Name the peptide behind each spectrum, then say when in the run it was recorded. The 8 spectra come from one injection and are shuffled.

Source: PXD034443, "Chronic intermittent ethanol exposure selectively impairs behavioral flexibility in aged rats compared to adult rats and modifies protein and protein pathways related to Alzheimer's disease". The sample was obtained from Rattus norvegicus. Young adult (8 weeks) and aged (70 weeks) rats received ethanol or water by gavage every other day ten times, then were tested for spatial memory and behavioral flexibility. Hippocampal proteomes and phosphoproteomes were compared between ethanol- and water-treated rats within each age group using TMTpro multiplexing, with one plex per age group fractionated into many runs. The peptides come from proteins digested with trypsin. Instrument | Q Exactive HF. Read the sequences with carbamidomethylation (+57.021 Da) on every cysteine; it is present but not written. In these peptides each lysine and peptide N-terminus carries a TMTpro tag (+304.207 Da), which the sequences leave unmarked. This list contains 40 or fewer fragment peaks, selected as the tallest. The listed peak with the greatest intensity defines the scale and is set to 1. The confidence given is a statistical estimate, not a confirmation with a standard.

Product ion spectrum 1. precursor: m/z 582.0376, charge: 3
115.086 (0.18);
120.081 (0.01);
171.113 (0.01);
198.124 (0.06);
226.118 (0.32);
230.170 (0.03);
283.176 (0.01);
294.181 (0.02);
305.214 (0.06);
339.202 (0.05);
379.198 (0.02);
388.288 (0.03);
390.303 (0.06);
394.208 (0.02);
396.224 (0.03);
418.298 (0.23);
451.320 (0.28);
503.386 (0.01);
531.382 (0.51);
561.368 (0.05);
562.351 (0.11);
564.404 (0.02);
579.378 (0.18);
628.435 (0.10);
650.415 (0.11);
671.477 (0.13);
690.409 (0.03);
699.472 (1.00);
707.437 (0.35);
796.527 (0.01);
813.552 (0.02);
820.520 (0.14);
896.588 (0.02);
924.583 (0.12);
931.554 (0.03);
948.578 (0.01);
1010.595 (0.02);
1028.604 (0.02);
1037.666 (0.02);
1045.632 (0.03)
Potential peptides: {"ILPAPQLGAQK": 0.99}
Labelled peaks: 171.113 [internal LG], 198.124 [internal PQ-CO], 226.118 [internal PQ], 305.214 [cleaved tag], 339.202 [internal PQL], 390.303 [a1], 394.208 [internal PAPQ], 396.224 [internal PQLG], 418.298 [b1], 451.320 [y1], 503.386 [a2], 531.382 [b2], 561.368 [y2-H2O], 562.351 [y2-NH3], 579.378 [y2], 628.435 [b3], 650.415 [y3], 671.477 [a4], 690.409 [y4-NH3], 699.472 [b4], 707.437 [y4], 796.527 [b5], 820.520 [y5], 896.588 [a6], 924.583 [b6], 931.554 [y6-NH3], 948.578 [y6], 1028.604 [y7-NH3], 1037.666 [b7], 1045.632 [y7]
RT: 72.3 min

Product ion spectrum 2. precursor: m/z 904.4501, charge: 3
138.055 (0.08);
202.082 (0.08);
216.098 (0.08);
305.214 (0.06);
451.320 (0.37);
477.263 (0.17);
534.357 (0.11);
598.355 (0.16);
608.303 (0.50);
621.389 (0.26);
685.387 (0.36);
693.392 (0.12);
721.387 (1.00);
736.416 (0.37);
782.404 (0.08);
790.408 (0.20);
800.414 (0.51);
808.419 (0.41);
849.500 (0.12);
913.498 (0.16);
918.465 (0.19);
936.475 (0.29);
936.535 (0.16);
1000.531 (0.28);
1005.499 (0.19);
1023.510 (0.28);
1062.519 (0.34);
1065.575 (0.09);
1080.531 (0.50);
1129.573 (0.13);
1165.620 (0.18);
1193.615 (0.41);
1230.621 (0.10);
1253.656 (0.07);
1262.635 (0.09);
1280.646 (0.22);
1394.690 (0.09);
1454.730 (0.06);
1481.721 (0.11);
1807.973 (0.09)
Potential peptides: {"GDMISQSGLSNSTESLDSM(ox)K": 0.99}
Labelled peaks: 202.082 [internal SN], 216.098 [internal SQ], 305.214 [cleaved tag], 451.320 [y1], 477.263 [b2], 534.357 [y2-CH4SO], 598.355 [y2], 608.303 [b3], 621.389 [y3-CH4SO], 685.387 [y3], 693.392 [a4], 721.387 [b4], 736.416 [y4-CH4SO], 782.404 [y4-H2O], 790.408 [b5-H2O], 800.414 [y4], 808.419 [b5], 849.500 [y5-CH4SO], 913.498 [y5], 918.465 [b6-H2O], 936.475 [b6], 936.535 [y6-CH4SO], 1000.531 [y6], 1005.499 [b7-H2O], 1023.510 [b7], 1062.519 [b8-H2O], 1065.575 [y7-CH4SO], 1080.531 [b8], 1129.573 [y7], 1165.620 [a9], 1193.615 [b9], 1230.621 [y8], 1253.656 [y9-CH4SO], 1262.635 [b10-H2O], 1280.646 [b10], 1394.690 [b11], 1454.730 [y11-CH4SO], 1481.721 [b12]
RT: 64.4 min

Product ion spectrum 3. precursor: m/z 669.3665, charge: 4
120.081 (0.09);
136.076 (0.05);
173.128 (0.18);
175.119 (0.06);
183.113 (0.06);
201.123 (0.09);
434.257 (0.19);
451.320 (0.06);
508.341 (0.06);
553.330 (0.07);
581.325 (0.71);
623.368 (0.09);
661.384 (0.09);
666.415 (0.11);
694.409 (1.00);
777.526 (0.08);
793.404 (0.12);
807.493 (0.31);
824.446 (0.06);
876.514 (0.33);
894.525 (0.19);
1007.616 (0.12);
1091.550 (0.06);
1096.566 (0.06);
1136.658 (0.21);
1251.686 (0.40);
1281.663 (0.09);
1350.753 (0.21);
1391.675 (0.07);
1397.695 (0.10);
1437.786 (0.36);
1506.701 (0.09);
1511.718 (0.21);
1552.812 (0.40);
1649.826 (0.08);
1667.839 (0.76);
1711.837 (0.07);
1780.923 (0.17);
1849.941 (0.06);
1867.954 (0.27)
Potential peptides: {"EFLLSLDDSVDETEAVKR": 0.99}
Labelled peaks: 120.081 [immonium F], 173.128 [internal LS-CO], 175.119 [y1], 183.113 [internal LS-H2O], 201.123 [internal LS], 434.257 [b1], 553.330 [a2], 581.325 [b2], 666.415 [a3], 694.409 [b3], 777.526 [y4], 807.493 [b4], 876.514 [b5-H2O], 894.525 [b5], 1007.616 [b6], 1136.658 [y7], 1251.686 [y8], 1350.753 [y9], 1437.786 [y10], 1552.812 [y11], 1649.826 [b12-H2O], 1667.839 [b12], 1780.923 [y13], 1849.941 [y14-H2O], 1867.954 [y14]
RT: 82.5 min

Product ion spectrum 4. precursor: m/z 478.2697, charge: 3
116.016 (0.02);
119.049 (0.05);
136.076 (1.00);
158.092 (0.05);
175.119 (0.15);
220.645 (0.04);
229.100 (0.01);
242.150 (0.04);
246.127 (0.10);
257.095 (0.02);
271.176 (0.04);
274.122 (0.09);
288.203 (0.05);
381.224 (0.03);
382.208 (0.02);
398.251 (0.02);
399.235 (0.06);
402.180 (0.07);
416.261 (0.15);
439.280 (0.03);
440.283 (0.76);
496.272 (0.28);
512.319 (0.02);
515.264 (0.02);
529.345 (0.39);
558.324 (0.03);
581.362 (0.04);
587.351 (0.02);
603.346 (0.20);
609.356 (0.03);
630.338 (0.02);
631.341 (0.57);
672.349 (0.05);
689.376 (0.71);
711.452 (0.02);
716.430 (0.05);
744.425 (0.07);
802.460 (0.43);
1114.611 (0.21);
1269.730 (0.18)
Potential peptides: {"YYLCLQLR": 0.99}
Labelled peaks: 136.076 [immonium Y], 158.092 [y1-NH3], 175.119 [y1], 242.150 [internal LQ], 246.127 [internal LC-CO], 271.176 [y2-NH3], 274.122 [internal LC], 288.203 [y2], 398.251 [y3-H2O], 399.235 [y3-NH3], 402.180 [internal CLQ], 416.261 [y3], 440.283 [a1], 512.319 [y4-NH3], 515.264 [internal LCLQ], 529.345 [y4], 603.346 [a2], 631.341 [b2], 672.349 [y5-NH3], 689.376 [y5], 716.430 [a3], 744.425 [b3], 802.460 [y6]
RT: 57.4 min

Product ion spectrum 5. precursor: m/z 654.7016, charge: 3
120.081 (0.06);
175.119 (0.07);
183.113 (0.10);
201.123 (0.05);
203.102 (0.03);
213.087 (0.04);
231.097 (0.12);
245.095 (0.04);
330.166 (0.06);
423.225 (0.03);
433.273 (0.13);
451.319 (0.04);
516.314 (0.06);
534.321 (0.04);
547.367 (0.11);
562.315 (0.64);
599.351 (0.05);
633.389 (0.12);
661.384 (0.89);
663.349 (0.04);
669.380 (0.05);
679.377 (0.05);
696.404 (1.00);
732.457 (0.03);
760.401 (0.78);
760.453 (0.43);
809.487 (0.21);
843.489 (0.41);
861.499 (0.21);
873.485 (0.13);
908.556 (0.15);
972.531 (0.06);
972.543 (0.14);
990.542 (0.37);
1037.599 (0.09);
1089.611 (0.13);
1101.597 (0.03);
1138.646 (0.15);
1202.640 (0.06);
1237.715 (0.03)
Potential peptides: {"QEVVTEVIPM(ox)LEVR": 0.99}
Labelled peaks: 175.119 [y1], 183.113 [internal VT-H2O], 201.123 [internal VT], 203.102 [internal TE-CO], 213.087 [internal TE-H2O], 231.097 [internal TE], 245.095 [internal PM(ox)], 330.166 [internal VTE], 433.273 [b1], 516.314 [y4], 534.321 [a2], 562.315 [b2], 599.351 [y5-CH4SO], 633.389 [a3], 661.384 [b3], 663.349 [y5], 696.404 [y6-CH4SO], 732.457 [a4], 760.401 [y6], 760.453 [b4], 809.487 [y7-CH4SO], 843.489 [b5-H2O], 861.499 [b5], 873.485 [y7], 908.556 [y8-CH4SO], 972.531 [b6-H2O], 990.542 [b6], 1037.599 [y9-CH4SO], 1089.611 [b7], 1101.597 [y9], 1138.646 [y10-CH4SO], 1202.640 [y10], 1237.715 [y11-CH4SO]
RT: 83.6 min

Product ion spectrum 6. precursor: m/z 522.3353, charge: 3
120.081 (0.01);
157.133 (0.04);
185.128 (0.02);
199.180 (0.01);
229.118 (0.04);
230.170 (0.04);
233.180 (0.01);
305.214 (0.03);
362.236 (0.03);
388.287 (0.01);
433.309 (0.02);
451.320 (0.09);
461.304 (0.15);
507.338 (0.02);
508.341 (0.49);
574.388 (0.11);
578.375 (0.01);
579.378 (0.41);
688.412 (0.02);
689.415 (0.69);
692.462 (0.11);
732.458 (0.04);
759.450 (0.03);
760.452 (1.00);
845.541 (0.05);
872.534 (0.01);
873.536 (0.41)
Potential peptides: {"GVLDALLAGK": 0.99}
Labelled peaks: 157.133 [internal AL-CO], 185.128 [internal AL], 229.118 [internal LD], 305.214 [cleaved tag], 362.236 [b1], 433.309 [a2], 451.320 [y1], 461.304 [b2], 508.341 [y2], 574.388 [b3], 579.378 [y3], 689.415 [b4], 692.462 [y4], 732.458 [a5], 760.452 [b5], 845.541 [a6], 873.536 [b6]
RT: 91.4 min

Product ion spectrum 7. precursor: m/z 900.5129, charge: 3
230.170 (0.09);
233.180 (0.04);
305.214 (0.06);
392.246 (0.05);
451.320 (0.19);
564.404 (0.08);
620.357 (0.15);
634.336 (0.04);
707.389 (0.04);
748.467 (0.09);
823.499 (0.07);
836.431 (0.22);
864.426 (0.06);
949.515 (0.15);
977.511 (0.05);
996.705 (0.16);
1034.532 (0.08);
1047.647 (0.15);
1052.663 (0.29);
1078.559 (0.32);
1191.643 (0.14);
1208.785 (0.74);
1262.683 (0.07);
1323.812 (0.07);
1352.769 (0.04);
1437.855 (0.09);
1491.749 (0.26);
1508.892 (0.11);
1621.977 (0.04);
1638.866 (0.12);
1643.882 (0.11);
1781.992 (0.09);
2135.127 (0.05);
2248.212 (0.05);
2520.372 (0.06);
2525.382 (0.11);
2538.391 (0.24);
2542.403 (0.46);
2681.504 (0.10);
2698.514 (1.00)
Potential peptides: {"SLDSELEIANDPDKIK": 0.99}
Labelled peaks: 305.214 [cleaved tag], 392.246 [b1], 451.320 [y1], 564.404 [y2], 620.357 [b3], 707.389 [b4], 836.431 [b5], 949.515 [b6], 996.705 [y3], 1078.559 [b7], 1191.643 [b8], 1208.785 [y5], 1262.683 [b9], 1323.812 [y6], 1437.855 [y7], 1491.749 [b11], 1508.892 [y8], 1621.977 [y9]
RT: 70.5 min

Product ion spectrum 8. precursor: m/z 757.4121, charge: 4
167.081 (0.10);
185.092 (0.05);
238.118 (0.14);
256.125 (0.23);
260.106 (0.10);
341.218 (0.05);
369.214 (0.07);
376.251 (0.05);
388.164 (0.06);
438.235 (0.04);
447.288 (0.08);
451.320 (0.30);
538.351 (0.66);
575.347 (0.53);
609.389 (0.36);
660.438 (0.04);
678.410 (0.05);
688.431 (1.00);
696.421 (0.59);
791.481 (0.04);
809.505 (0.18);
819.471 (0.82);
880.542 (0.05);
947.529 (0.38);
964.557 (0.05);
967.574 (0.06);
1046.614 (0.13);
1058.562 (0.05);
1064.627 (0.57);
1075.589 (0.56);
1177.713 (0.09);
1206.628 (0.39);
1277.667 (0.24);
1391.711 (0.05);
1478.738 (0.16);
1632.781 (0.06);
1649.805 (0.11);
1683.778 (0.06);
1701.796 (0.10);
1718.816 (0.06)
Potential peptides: {"AAQLMQQMANSNGSILPSALSASK": 0.99}
Labelled peaks: 167.081 [internal PS-H2O], 185.092 [internal PS], 260.106 [internal MQ], 369.214 [internal LPSA], 376.251 [b1], 388.164 [internal MQQ], 447.288 [b2], 451.320 [y1], 538.351 [y2], 575.347 [b3], 609.389 [y3], 660.438 [a4], 678.410 [y4-H2O], 688.431 [b4], 696.421 [y4], 791.481 [a5], 809.505 [y5], 819.471 [b5], 880.542 [y6], 947.529 [b6], 967.574 [y7], 1046.614 [y8-H2O], 1058.562 [b7-NH3], 1064.627 [y8], 1075.589 [b7], 1177.713 [y9], 1206.628 [b8], 1277.667 [b9], 1391.711 [b10], 1478.738 [b11], 1632.781 [b13-NH3], 1649.805 [b13], 1718.816 [b14-H2O]
RT: 91.2 min